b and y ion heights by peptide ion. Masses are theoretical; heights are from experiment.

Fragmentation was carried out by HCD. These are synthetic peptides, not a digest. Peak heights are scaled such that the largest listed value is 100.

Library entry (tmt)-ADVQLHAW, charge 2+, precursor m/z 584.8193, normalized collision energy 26
205.097, 2 y1; 276.134, 7 y2; 413.193, 12 y3; 416.234, 6 b2
447.256, 100 b6^2; 482.774, 83 b7^2; 515.303, 3 b3; 526.277, 2 y4
643.361, 25 b4; 753.404, 3 y6; 756.445, 72 b5; 893.504, 9 b6

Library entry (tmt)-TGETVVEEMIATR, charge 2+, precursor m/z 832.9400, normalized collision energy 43
175.119, 100 y1; 276.167, 19 y2; 331.218, 31 b1; 347.204, 19 y3
388.239, 17 b2; 460.288, 10 y4; 517.282, 55 b3; 591.328, 45 y5
618.330, 71 b4; 717.398, 96 b5; 720.371, 28 y6; 816.466, 39 b6
849.413, 7 y7; 945.509, 39 b7; 948.482, 9 y8; 1047.550, 10 y9
1074.552, 34 b8; 1148.598, 9 y10; 1205.592, 7 b9; 1277.641, 2 y11
1334.662, 8 y12

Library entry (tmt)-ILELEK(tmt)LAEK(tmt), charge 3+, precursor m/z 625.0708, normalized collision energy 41
343.254, 100 b1; 376.276, 69 y1; 456.338, 48 b2; 505.318, 44 y2
523.852, 44 y5^2; 576.355, 74 y3; 585.381, 85 b3; 588.374, 14 y6^2
592.886, 41 b6^2; 644.916, 38 y7^2; 649.428, 25 b7^2; 684.947, 19 b8^2
689.440, 58 y4; 698.465, 33 b4; 709.437, 30 y8^2; 749.468, 23 b9^2
765.979, 69 y9^2; 827.508, 47 b5; 1046.697, 8 y5; 1175.740, 8 y6
1184.766, 5 b6; 1288.824, 6 y7; 1417.867, 2 y8

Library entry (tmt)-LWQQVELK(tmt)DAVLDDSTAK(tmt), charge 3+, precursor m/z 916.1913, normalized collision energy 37
343.254, 95 b1; 376.276, 55 y1; 447.313, 32 y2; 529.334, 32 b2
548.361, 14 y3; 635.393, 73 y4; 657.392, 27 b3; 742.456, 18 b8^2
750.419, 50 y5; 785.451, 32 b4; 799.969, 100 b9^2; 810.964, 9 y11^2
835.488, 41 b10^2; 865.446, 36 y6; 867.506, 23 y12^2; 884.519, 32 b5
885.022, 50 b11^2; 932.027, 9 y13^2; 941.564, 9 b12^2; 978.531, 41 y7
981.562, 14 y14^2; 999.077, 23 b13^2; 1013.562, 23 b6; 1045.591, 14 y15^2
1056.591, 23 b14^2; 1077.599, 14 y8; 1109.620, 14 y16^2; 1126.646, 9 b7
1148.636, 23 y9; 1202.660, 23 y17^2; 1263.663, 14 y10

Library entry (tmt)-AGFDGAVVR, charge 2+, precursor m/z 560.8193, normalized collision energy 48
175.119, 100 y1; 274.187, 12 y2; 301.207, 18 b1; 358.229, 19 b2
373.256, 5 y3; 444.293, 4 y4; 501.314, 85 y5; 505.297, 17 b3
616.341, 3 y6; 620.324, 53 b4; 677.346, 74 b5; 748.383, 49 b6
820.431, 5 y8; 847.451, 4 b7

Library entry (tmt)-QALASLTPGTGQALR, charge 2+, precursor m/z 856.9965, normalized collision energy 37
175.119, 47 y1; 288.203, 5 y2; 358.229, 100 b1; 359.240, 11 y3
429.266, 94 b2; 487.299, 4 y4; 542.350, 69 b3; 544.320, 7 y5
613.387, 49 b4; 645.368, 4 y6; 700.419, 45 b5; 702.389, 5 y7
799.442, 60 y8; 813.503, 27 b6; 900.490, 24 y9; 914.551, 50 b7
1013.574, 17 y10; 1068.625, 2 b9; 1100.606, 38 y11; 1169.673, 2 b10
1171.643, 46 y12; 1226.694, 2 b11; 1284.727, 27 y13; 1354.753, 2 b12
1355.764, 40 y14; 1425.790, 1 b13

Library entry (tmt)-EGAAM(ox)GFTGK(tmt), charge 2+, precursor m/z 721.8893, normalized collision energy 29
359.213, 100 b1; 376.276, 24 y1; 416.234, 26 b2; 433.297, 66 y2
487.271, 65 b3; 534.345, 57 y3; 558.308, 74 b4; 681.413, 30 y4
705.344, 53 b5; 738.435, 91 y5; 885.470, 29 y6; 909.434, 23 b7
956.507, 34 y7; 1010.481, 26 b8; 1084.566, 48 y9

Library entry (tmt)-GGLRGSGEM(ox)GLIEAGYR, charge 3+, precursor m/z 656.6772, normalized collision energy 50
175.119, 100 y1; 287.192, 14 b1; 307.203, 13 b4^2; 335.714, 6 b5^2
338.182, 12 y2; 344.213, 51 b2; 379.230, 2 b6^2; 395.204, 16 y3
407.740, 11 b7^2; 457.297, 46 b3; 466.241, 80 y4; 472.262, 31 b8^2
545.779, 3 b9^2; 574.290, 6 b10^2; 595.283, 31 y5; 613.398, 3 b4
630.832, 2 b11^2; 708.367, 23 y6; 814.473, 4 b7; 821.452, 8 y7
878.473, 27 y8; 897.456, 3 b16^2; 943.516, 8 b8; 1090.551, 2 b9
1147.573, 6 b10

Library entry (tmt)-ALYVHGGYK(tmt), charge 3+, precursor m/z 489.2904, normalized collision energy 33
301.207, 5 b1; 376.276, 27 y1; 395.724, 47 y5^2; 407.245, 21 b5^2
414.291, 22 b2; 435.755, 16 b6^2; 445.258, 4 y6^2; 464.266, 9 b7^2
539.339, 9 y2; 545.798, 4 b8^2; 577.355, 72 b3; 596.361, 28 y3
653.382, 100 y4; 676.423, 86 b4; 790.441, 12 y5